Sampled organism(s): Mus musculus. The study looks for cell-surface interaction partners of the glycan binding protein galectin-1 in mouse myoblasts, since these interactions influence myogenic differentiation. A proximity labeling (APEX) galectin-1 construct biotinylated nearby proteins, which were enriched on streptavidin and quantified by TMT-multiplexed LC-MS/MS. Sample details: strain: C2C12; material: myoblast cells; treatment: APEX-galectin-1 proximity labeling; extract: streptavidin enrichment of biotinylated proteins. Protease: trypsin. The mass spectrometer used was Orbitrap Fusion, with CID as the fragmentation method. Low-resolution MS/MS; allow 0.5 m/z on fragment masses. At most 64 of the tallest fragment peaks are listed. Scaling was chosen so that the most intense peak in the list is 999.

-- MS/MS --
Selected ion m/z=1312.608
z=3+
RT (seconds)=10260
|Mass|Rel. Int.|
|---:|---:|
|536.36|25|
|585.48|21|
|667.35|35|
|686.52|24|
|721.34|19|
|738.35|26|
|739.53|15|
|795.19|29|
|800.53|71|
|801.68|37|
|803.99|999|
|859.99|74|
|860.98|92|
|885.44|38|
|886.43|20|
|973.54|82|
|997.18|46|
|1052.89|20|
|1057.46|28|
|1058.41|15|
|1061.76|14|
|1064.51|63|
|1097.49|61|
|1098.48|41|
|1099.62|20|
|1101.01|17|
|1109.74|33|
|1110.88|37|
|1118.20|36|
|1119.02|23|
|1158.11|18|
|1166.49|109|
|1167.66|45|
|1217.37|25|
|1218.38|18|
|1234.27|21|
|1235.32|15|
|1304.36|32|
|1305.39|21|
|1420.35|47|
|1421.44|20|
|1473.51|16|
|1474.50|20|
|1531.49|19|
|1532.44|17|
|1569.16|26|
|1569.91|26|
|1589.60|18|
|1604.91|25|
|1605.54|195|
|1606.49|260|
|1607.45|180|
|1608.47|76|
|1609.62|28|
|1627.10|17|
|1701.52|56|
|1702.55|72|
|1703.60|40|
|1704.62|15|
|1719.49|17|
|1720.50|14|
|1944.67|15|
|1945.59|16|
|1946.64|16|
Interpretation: (tmt)-ELITNPAESC(cam)EDINEC(cam)LLPGFSC(cam)GDFAMC(cam)K(tmt)
Est. probability: 99%
Lower-ranked matches: n/a
PTMs: a TMT 6/10/11-plex tag on the N-terminus, carbamidomethylation on C10, carbamidomethylation on C16, carbamidomethylation on C23, carbamidomethylation on C29 and a TMT 6/10/11-plex tag on K30
Calculated mass: 3934.7962 Da
Bonds covered: 14 of 29
Protein match: Adhesion G protein-coupled receptor E5 (Adgre5, Q9Z0M6)
Position in protein: 58-87
Measured neutral mass: 3934.802 Da
Annotation: 1605.54: y12, 1166.49: b9-H2O or b18²⁺, 859.99: y13²⁺, 800.53: b5, 1097.49: b8, 1420.35: y22²⁺, 1098.48: b8 M+1, 885.44: y5, 801.68: b5 M+1, 1118.20: y17²⁺, 667.35: y3, 1304.36: y9, 1057.46: y7, 738.35: y4, 1217.37: y8, 536.36: y2, 686.52: b4, 1234.27: b20-H2O²⁺, 1305.39: y9 M+1, 585.48: b3, 886.43: y5 M+1, 1218.38: y8 M+1, 739.53: y4 M+1, 1058.41: y7 M+1